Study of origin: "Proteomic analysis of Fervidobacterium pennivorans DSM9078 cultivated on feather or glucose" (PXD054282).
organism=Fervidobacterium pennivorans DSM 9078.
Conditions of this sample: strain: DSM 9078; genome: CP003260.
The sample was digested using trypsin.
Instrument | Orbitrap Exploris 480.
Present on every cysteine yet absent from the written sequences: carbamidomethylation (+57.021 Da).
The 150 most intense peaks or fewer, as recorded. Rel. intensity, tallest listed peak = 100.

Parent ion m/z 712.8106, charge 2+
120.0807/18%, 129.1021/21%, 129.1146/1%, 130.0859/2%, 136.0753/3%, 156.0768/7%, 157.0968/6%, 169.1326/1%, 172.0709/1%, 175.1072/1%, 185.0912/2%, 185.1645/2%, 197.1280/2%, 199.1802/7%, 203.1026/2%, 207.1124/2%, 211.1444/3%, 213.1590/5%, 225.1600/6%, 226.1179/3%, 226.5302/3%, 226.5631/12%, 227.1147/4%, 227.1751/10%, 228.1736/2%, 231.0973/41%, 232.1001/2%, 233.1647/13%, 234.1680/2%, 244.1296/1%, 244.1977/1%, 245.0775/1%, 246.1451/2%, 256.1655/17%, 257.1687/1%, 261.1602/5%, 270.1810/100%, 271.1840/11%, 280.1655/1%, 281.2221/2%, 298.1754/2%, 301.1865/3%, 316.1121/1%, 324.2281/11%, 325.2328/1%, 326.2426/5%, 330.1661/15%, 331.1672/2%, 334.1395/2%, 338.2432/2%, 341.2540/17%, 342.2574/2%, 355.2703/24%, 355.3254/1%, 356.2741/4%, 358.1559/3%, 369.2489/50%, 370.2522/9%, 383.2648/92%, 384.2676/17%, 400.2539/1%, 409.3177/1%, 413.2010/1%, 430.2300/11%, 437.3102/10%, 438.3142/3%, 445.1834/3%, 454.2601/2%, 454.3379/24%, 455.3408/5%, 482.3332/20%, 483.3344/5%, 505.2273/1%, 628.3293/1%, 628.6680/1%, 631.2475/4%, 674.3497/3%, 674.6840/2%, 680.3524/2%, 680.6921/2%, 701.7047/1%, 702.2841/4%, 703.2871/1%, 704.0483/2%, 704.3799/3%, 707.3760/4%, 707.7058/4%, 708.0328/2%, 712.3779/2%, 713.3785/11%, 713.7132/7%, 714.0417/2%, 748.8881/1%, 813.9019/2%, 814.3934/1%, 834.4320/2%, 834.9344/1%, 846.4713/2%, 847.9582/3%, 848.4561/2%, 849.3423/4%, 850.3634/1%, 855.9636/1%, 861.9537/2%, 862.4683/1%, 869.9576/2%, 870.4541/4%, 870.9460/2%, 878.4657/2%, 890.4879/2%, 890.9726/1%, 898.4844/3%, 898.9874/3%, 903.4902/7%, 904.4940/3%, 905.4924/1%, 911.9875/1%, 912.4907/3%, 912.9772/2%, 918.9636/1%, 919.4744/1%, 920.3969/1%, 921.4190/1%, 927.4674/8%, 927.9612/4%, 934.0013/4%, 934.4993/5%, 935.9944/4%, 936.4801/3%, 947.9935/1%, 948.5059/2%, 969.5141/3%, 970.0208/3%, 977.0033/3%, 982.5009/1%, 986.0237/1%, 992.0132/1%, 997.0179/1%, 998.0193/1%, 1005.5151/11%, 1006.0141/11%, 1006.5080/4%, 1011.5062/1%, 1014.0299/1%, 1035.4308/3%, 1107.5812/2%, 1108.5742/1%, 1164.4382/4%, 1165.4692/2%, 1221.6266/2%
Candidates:
  FLEDAFAGESMAH 0.90
Modifications: none; Molecular formula: C63H89N15O21S; Theoretical neutral mass: 1423.6078 Da; Intensity explained: 9%; Backbone bonds with an ion: 10 of 12; Protein match: Rubrerythrin (Ferpe_0520, H9UAW5); Location: 8-20; Protein's organism: Fervidobacterium pennivorans; Measured neutral mass: 1423.607 Da; Stretches of unproven order: F1-L2, G8-E9
Fragment annotation: 156.08 [y1]; 227.11 [y2]; 358.16 [y3]; 445.18 [y4]; 631.25 [y6]; 702.28 [y7]; 849.34 [y8]; 920.40 [y9]; 1035.43 [y10]; 261.16 [b2]; 505.23 [b4]; 233.16 [a2]; 120.08 [imm(F)]; 234.17 [a2 iso1]; 703.29 [y7 iso1]